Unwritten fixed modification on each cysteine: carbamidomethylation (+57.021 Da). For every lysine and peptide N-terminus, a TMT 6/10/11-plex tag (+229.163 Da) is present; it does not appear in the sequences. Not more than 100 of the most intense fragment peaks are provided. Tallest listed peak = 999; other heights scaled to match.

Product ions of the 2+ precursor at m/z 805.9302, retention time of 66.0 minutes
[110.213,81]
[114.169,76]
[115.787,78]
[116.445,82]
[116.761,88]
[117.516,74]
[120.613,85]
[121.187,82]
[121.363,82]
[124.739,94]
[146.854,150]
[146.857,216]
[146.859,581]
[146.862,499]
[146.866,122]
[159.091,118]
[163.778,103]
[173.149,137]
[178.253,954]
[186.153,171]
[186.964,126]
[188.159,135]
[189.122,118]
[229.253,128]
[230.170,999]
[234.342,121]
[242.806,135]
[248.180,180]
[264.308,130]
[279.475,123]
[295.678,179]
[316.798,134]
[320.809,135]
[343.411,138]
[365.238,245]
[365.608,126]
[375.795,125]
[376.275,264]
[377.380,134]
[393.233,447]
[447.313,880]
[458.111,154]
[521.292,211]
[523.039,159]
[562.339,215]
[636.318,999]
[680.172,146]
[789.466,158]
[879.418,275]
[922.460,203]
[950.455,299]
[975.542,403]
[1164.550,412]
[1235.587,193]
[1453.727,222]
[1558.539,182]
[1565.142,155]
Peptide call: YQDWGAVDAK
Confidence in the match: near certain
Modifications: only the fixed ones | Monoisotopic mass: 1609.8506 Da | Precursor error: -2.9 ppm | Bond coverage: 9 of 9 | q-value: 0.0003 | From protein: Gamma-crystallin C (CRYGC, Q28088) | Protein's organism: Bos taurus | Observed mass: 1609.846 Da | Residues the ladder does not order: none
Fragment ions: cleaved tag = 230.170 | b3 = 636.318 | y2 = 447.313 | b1 = 393.233 | b8 = 1164.550 | y7 = 975.542 | b6 = 950.455 | b5 = 879.418 | y1 = 376.275 | a1 = 365.238 | y3 = 562.339 | b2 = 521.292 | a6 = 922.460 | b9 = 1235.587 | y6 = 789.466 | Imm-W = 159.091

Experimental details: Organisms in this study: Homo sapiens and Bos taurus. Sample conditions: material: eye lens; extract: tryptic peptides, high-pH reversed-phase fraction; fraction: 4. The peptides come from proteins digested with trypsin. Instrument used: Orbitrap Fusion Lumos. Fragmentation used: HCD.